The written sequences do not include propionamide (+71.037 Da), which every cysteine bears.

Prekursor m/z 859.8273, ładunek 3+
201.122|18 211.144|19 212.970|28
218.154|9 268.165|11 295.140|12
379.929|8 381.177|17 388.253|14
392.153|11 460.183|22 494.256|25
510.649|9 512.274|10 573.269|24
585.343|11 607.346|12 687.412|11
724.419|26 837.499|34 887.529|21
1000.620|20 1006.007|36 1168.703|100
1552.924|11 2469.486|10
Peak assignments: y2-NH3 = 201.122; internal-LP = 211.144; y2 = 218.154; b4-H2O = 381.177; y4 = 388.253; internal-PSQM[Oxidation] = 460.183; b5-H2O = 494.256; b5 = 512.274; internal-PSQM[Oxidation]L = 573.269; b6-H2O = 607.346; y6 = 687.412; b7 = 724.419; b8 = 837.499; y8 = 887.529; y9 = 1000.620; y11 = 1168.703
ID: EPTALLVLPSQM[Oxidation]LPALSLWLGLAK 90%
Modified residues: oxidation on M12
Molecular formula: C121H201N27O32S
Precursor error: -2.0 ppm
Intensity explained: 72%
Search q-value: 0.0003
Protein: long-chain-fatty-acid--CoA ligase (SLC27A5, A6QM10)
Position in protein: 173-196
Protein's organism: Bos taurus

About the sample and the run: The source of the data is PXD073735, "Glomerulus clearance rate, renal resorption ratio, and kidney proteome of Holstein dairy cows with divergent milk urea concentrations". The analysed material came from Bos taurus. Conditions of this sample: strain: German Holstein; material: kidney cortex and medulla; medium: total mixed ration, 15% crude protein. The proteins were cleaved with trypsin. Tandem mass spectra were obtained on Q Exactive HF.